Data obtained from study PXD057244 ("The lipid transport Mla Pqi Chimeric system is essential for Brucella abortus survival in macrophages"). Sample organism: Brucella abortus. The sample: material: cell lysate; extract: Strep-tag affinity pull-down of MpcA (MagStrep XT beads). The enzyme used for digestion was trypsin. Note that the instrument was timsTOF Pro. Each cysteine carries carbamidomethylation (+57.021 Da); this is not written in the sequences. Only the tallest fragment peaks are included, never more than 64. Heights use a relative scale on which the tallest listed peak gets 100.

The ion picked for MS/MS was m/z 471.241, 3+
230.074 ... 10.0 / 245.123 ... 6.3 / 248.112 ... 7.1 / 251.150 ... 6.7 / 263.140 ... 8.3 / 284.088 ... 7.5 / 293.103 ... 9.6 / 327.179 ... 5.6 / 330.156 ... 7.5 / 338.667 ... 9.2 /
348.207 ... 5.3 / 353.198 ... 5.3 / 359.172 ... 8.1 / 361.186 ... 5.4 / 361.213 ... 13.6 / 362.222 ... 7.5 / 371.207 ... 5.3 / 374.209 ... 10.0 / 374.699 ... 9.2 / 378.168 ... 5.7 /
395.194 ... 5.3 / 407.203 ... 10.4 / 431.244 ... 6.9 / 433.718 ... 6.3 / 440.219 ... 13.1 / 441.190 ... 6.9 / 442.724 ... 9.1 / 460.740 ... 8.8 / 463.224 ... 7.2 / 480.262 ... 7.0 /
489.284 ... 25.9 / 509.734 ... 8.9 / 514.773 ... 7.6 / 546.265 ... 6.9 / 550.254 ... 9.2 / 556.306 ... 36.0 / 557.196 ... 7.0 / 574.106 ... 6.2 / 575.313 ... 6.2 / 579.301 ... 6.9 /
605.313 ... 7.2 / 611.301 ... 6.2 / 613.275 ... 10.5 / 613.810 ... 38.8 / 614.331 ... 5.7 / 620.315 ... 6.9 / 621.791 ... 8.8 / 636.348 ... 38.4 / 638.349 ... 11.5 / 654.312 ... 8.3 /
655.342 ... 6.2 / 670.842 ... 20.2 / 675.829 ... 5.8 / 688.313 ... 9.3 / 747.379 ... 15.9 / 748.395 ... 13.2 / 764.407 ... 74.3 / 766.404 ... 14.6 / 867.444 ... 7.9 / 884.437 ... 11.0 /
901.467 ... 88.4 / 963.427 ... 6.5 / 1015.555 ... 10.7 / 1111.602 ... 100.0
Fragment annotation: {"245.12": "y2-NH3", "251.15": "internal IH", "284.09": "b3-NH3", "371.21": "y9 3+", "440.22": "internal NDPI", "442.72": "y7-NH3 2+", "489.28": "y4", "556.31": "y9 2+", "636.35": "y5", "670.84": "y11 2+", "747.38": "y6-NH3", "764.41": "y6", "884.44": "y7-NH3", "901.47": "y7", "1111.60": "y9"}
Rank 1: ANDPIHQFQVSR - secure
PTMs: none
Cleavages seen: 6 of 11
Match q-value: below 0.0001
Species: Brucella abortus
Precursor neutral mass: 1410.701 Da
Residues the ladder does not order: N2-D3, P4-I5, Q9-R12